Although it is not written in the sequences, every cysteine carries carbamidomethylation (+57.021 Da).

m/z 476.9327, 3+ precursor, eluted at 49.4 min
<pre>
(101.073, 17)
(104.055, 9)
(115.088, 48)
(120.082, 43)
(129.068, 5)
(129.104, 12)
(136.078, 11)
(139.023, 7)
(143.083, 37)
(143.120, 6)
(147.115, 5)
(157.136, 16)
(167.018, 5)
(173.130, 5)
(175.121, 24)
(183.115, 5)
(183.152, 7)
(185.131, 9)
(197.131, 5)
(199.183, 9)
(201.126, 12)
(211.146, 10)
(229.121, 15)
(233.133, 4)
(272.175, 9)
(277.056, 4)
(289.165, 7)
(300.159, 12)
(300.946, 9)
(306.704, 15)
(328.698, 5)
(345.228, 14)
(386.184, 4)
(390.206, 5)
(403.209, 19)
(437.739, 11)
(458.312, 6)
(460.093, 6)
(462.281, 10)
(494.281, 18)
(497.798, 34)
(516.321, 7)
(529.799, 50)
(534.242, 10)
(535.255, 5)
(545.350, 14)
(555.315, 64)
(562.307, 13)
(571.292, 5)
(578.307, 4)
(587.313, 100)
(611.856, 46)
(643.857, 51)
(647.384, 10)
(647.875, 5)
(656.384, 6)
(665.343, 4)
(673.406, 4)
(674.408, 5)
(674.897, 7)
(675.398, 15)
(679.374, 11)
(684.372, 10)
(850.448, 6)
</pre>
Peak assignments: y10++ (587.31), y10-CH4SO++ (555.32), y11++ (643.86), y9++ (529.80), a2 (115.09), y11-CH4SO++ (611.86), b2 (143.08), y9-CH4SO++ (497.80), y1 (175.12), y8++ (494.28), internal AL-CO (157.14), y5++ (306.70), internal LD (229.12), internal ALD (300.16), internal LD-CO (201.13), y7++ (437.74), y12++ (679.37), y8-CH4SO++ (462.28), imm M (104.06), y2 (272.18), internal AL (185.13), y10-H2O++ (578.31)
Plausible peptides: {"AALDALM(ox)DIARPR": "near certain"}
Modified residues: oxidation on M7
Elemental formula: C60H105N19O19S
Theoretical neutral mass: 1427.7555 Da
Mass error: +14.5 ppm
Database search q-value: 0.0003
Taxon: Carnobacterium maltaromaticum
Order not fixed by the main ion series: M7-D8, I9-R11

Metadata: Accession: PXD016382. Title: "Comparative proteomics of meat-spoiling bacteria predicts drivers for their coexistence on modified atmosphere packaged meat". Five meat-spoiling bacteria (Brochothrix thermosphacta and four lactic acid bacteria of the genera Carnobacterium and Leuconostoc) were grown in a meat simulation medium under constant aeration with air, 100% N2, 30% CO2/70% O2 or 30% CO2/70% N2. The study asks how oxygen and carbon dioxide reshape each species' proteome, using label-free quantitative proteomics of exponential-phase cells from triplicate cultures. Digestion was done with trypsin. Spectra were recorded on Q Exactive HF-X using HCD fragmentation.